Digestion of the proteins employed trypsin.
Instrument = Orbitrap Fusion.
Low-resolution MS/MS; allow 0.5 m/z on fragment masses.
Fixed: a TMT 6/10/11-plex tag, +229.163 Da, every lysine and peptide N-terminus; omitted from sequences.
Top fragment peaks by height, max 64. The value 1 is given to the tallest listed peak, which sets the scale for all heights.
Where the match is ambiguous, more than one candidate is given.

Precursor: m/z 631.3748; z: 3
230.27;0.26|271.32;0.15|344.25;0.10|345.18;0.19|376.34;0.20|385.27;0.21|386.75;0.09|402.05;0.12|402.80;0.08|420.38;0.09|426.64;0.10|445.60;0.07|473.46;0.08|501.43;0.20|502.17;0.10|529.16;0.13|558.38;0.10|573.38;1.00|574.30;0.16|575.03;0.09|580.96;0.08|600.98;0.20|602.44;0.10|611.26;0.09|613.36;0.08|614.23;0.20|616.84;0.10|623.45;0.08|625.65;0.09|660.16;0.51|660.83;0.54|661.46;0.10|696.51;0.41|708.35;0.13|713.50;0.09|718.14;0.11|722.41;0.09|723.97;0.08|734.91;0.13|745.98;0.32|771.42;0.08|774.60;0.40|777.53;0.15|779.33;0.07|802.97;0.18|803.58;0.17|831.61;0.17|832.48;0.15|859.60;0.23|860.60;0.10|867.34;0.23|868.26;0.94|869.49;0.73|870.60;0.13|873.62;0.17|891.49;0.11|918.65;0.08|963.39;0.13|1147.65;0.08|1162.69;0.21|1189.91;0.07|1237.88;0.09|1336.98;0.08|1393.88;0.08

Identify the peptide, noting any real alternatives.
DLDKANYIVGGLR
Probability: 0.99
Lower-ranked matches: none

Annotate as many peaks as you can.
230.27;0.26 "?"|271.32;0.15 "?"|344.25;0.10 "?"|345.18;0.19 "y(3) or b(1)"|376.34;0.20 "?"|385.27;0.21 "y(4)-NH3"|386.75;0.09 "?"|402.05;0.12 "y(4)"|402.80;0.08 "?"|420.38;0.09 "?"|426.64;0.10 "?"|445.60;0.07 "?"|473.46;0.08 "?"|501.43;0.20 "y(5)"|502.17;0.10 "?"|529.16;0.13 "?"|558.38;0.10 "b(6)++"|573.38;1.00 "b(3)"|574.30;0.16 "b(3) M+1"|575.03;0.09 "?"|580.96;0.08 "?"|600.98;0.20 "?"|602.44;0.10 "?"|611.26;0.09 "?"|613.36;0.08 "?"|614.23;0.20 "y(6)"|616.84;0.10 "?"|623.45;0.08 "?"|625.65;0.09 "parent-H2O+++"|660.16;0.51 "?"|660.83;0.54 "y(10)++"|661.46;0.10 "?"|696.51;0.41 "b(8)++"|708.35;0.13 "?"|713.50;0.09 "?"|718.14;0.11 "y(11)++"|722.41;0.09 "?"|723.97;0.08 "?"|734.91;0.13 "?"|745.98;0.32 "b(9)++"|771.42;0.08 "?"|774.60;0.40 "y(12)++ or b(10)++"|777.53;0.15 "y(7)"|779.33;0.07 "?"|802.97;0.18 "b(11)++"|803.58;0.17 "?"|831.61;0.17 "?"|832.48;0.15 "?"|859.60;0.23 "b(12)++"|860.60;0.10 "?"|867.34;0.23 "?"|868.26;0.94 "?"|869.49;0.73 "?"|870.60;0.13 "?"|873.62;0.17 "?"|891.49;0.11 "y(8)"|918.65;0.08 "?"|963.39;0.13 "?"|1147.65;0.08 "?"|1162.69;0.21 "?"|1189.91;0.07 "?"|1237.88;0.09 "?"|1336.98;0.08 "?"|1393.88;0.08 "?"

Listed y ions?
y4, y5, y6, y7, y8, y10 and y11.